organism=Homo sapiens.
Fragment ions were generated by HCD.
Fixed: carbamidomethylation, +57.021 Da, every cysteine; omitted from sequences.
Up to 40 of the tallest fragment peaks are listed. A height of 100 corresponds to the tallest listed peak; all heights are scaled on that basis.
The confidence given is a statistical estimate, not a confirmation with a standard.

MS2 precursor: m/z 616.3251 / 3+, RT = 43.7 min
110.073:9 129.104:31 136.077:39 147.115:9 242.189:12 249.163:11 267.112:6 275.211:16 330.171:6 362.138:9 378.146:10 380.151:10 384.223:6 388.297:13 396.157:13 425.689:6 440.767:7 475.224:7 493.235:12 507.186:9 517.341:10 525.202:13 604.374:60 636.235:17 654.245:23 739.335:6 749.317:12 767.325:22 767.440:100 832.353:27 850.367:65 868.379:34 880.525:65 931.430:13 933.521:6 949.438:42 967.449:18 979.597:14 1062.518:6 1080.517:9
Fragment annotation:
147.115 → y1 +K
275.211 → y2 +K
388.297 → y3 +L
517.341 → y4 +E
604.374 → y5 +S
767.440 → y6 +Y
384.223 → y6^2
880.525 → y7 +L
440.767 → y7^2
979.597 → y8 +V
396.157 → b3 +Q(+0.98)EH
525.202 → b4 +E
654.245 → b5 +E
767.325 → b6 +L
868.379 → b7 +T
967.449 → b8 +V
129.104 → y1-18
378.146 → b3-18
507.186 → b4-18
636.235 → b5-18
749.317 → b6-18
850.367 → b7-18
425.689 → b7-18^2
949.438 → b8-18
475.224 → b8-18^2
1062.518 → b9-18
739.335 → a6
242.189 → int(LK)
267.112 → int(EH)
330.171 → int(SEL)
362.138 → int(YSE-18)
380.151 → int(YSE)
493.235 → int(LYSE)
110.073 → imm(H)
136.077 → imm(Y)
Interpretation: Q(+0.98)EHEELTVLYSELKK
Estimated confidence: 0.99
Alternative assignments: nothing close
Mods: deamidation on Q1
Precursor mass error: +9.4 ppm
Intensity explained: 92%
Bonds covered: 12 of 14
From protein: Fc receptor-like protein 3 (FCRL3, Q96P31)
Measured neutral mass: 1845.953 Da
Residues the ladder does not order: Q1-H3